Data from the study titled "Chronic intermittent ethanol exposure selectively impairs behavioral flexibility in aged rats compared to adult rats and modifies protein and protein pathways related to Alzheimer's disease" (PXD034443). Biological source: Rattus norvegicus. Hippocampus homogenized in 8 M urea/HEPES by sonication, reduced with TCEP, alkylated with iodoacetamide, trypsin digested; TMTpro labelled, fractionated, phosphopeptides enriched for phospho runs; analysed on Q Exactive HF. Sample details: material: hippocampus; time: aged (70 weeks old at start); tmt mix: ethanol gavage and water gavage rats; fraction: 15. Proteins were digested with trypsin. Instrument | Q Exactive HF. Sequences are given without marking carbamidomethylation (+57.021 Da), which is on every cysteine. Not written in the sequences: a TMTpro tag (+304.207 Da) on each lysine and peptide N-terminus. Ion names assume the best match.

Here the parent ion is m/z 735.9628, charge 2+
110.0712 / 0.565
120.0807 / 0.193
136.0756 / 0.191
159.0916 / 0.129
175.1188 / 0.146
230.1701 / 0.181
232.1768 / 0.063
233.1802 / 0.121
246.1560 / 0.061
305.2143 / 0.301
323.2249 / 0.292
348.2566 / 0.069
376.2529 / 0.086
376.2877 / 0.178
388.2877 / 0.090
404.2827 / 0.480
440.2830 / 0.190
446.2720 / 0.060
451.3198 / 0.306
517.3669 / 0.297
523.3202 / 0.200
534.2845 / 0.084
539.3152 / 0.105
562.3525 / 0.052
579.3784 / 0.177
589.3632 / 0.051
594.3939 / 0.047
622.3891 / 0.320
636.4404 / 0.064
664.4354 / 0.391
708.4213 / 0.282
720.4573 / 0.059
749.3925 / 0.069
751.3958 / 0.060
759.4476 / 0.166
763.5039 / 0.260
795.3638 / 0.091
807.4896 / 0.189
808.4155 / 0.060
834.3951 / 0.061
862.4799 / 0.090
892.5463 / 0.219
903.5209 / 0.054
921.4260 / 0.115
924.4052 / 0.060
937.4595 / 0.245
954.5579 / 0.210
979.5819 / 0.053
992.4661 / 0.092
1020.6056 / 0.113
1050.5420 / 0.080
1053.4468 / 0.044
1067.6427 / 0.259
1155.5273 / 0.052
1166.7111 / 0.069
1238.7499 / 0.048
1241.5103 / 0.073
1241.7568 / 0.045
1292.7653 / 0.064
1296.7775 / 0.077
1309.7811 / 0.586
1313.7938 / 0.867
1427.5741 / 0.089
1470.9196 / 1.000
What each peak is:
| m/z | ion |
|---|---|
| 451.3198 | y1 |
| 579.3784 | y2 |
| 708.4213 | y3 |
| 807.4896 | y4 |
| 954.5579 | y5 |
| 1067.6427 | y6 |
| 404.2827 | b1 |
| 517.3669 | b2 |
| 664.4354 | b3 |
| 763.5039 | b4 |
| 892.5463 | b5 |
| 1020.6056 | b6 |
| 562.3525 | y2-NH3 |
| 376.2877 | a1 |
| 636.4404 | a3 |
| 1470.9196 | parent |
| 120.0807 | imm(F) |
| 305.2143 | cleaved tag |
Putative peptide: VLFVEQK - very strong, 99%
Modified residues: only the fixed ones
Chemical formula: C57[13C]14H117N11[15N]4O17
Calculated mass: 1469.9103 Da
Share of listed intensity explained: 44%
Backbone bonds with an ion: 6 of 6
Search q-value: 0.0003
From protein: Large ribosomal subunit protein bL33m (Mrpl33, A6HA41)
Species: Rattus norvegicus
Observed mass: 1469.911 Da